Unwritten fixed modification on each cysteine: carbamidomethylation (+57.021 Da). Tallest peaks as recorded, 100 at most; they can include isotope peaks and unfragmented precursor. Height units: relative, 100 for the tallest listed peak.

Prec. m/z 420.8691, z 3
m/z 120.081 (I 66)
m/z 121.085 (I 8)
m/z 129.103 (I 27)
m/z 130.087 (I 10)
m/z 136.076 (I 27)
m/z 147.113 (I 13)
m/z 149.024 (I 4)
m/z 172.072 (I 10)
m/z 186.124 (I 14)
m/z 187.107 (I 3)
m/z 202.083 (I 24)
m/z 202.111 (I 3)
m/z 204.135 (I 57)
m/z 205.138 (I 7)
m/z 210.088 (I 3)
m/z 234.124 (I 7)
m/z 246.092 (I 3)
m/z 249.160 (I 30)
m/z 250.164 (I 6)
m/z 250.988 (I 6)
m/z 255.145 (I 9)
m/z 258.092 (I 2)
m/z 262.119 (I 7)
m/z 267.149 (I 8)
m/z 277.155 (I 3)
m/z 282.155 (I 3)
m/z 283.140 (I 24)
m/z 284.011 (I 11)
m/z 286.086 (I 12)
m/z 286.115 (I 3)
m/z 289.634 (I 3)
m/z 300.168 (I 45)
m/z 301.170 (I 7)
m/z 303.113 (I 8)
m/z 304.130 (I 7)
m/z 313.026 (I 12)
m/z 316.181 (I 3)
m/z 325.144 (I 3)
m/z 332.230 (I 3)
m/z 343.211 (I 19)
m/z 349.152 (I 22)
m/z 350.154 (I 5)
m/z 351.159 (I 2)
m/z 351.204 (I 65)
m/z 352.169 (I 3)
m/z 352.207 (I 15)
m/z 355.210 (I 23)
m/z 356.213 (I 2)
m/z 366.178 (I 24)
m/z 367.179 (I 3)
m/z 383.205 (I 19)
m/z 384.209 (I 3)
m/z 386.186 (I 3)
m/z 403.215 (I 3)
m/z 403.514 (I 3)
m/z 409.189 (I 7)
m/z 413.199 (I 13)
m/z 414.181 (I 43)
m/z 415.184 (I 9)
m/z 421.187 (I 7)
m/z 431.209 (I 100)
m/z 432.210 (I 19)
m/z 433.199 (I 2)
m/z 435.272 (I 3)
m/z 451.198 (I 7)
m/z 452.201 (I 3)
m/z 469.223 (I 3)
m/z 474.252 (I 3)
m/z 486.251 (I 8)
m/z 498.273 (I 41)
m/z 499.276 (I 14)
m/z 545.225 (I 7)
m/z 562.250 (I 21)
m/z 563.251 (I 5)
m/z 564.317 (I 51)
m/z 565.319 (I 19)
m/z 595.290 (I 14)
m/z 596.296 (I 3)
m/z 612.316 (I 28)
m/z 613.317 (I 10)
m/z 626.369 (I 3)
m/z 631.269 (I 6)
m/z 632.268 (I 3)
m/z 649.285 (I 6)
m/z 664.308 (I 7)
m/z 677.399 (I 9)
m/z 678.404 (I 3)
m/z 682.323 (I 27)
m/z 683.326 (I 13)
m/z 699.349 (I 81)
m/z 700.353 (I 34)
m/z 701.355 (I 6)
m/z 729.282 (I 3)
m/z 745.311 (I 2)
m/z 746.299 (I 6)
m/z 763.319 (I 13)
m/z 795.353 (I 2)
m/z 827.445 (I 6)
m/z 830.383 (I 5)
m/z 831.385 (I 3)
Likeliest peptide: KGNMMSNFFGK
How sure: secure, 99%
Mods: none | Elemental formula: C55H85N15O15S2 | Calculated monoisotopic mass: 1259.5791 Da | Precursor mass error: +5.0 ppm | Explained intensity: 72% | Bonds covered: 9 of 10 | Protein match: DNA polymerase delta subunit 3 (POLD3, Q15054) | Location: 231-241 | Protein's organism: Homo sapiens
Fragment ions:
120.08,imm. F
121.09,imm. F iso1
129.10,y1-18
130.09,y1-17
147.11,y1
172.07,int. GN
186.12,b2
187.11,y2-17
202.08,int. SN
204.14,y2
205.14,y2 iso1
234.12,int. NF-28
246.09,int. NM
262.12,int. NF
282.16,b3-18
283.14,b3-17
300.17,b3
301.17,b3 iso1
303.11,int. GNM
325.14,b6^2+
349.15,int. SNF
350.15,int. SNF iso1
351.16,int. SNF iso2
351.20,y3
352.17,int. FFG
352.21,y3 iso1
403.22,a4
409.19,int. NFF
413.20,b4-18
414.18,b4-17
415.18,b4-17 iso1
431.21,b4
432.21,b4 iso1
498.27,y4
499.28,y4 iso1
545.23,b5-17
562.25,b5
563.25,b5 iso1
595.29,y5-17
596.30,y5-17 iso1
612.32,y5
613.32,y5 iso1
631.27,b6-18
632.27,b6-18 iso1
649.29,b6
682.32,y6-17
683.33,y6-17 iso1
699.35,y6
700.35,y6 iso1
701.36,y6 iso2
745.31,b7-18
746.30,b7-17
763.32,b7
830.38,y7
831.39,y7 iso1

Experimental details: Sample organism: Homo sapiens. Fragmented by HCD.